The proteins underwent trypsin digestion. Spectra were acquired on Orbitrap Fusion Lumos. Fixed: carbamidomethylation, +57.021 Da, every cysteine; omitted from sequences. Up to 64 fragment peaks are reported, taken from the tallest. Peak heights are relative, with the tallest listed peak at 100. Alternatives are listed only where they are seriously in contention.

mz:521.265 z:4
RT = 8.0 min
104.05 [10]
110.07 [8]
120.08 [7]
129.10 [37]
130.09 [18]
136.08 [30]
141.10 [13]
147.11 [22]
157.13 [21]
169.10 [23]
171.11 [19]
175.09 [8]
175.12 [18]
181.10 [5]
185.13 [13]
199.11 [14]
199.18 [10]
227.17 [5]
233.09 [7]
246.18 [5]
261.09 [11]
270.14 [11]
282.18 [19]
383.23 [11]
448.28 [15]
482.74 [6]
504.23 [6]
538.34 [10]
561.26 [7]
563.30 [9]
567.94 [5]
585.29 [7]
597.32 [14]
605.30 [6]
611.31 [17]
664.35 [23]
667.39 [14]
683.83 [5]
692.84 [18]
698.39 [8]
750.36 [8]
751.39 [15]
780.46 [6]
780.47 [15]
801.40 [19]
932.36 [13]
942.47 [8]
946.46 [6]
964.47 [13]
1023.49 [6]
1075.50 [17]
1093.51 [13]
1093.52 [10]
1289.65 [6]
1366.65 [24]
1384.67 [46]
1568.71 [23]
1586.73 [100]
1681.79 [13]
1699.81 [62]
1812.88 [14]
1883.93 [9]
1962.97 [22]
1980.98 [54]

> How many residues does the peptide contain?
18 residues long.

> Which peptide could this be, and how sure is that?
* TPALISDYKEYHTDTTVK: 99%

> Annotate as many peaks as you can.
110.07 immonium H | 129.10 y1-H2O | 130.09 y1-NH3 | 136.08 immonium Y | 141.10 int PA-CO | 147.11 y1 | 157.13 int AL-CO | 169.10 int PA | 171.11 a2 | 181.10 b2-H2O | 185.13 int AL | 199.11 b2 | 199.18 int LI-CO | 227.17 int LI | 246.18 y2 | 270.14 b3 | 282.18 int PAL | 383.23 b4 | 448.28 y4 | 482.74 y8++ | 563.30 y5 | 597.32 int PALISD | 611.31 y10++ | 664.35 y6 | 683.83 y11-H2O++ | 692.84 y11++ | 750.36 y12++ | 801.40 y7 | 942.47 y16++ | 946.46 y8-H2O | 964.47 y8 | 1075.50 y9-H2O | 1093.52 y9 | 1366.65 y11-H2O | 1384.67 y11 | 1568.71 y13-H2O | 1586.73 y13 | 1681.79 y14-H2O | 1699.81 y14 | 1812.88 y15 | 1883.93 y16 | 1962.97 y17-H2O | 1980.98 y17

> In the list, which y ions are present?
y1, y2, y4, y5, y6, y7, y8, y9, y10, y11, y12, y13, y14, y15, y16 and y17.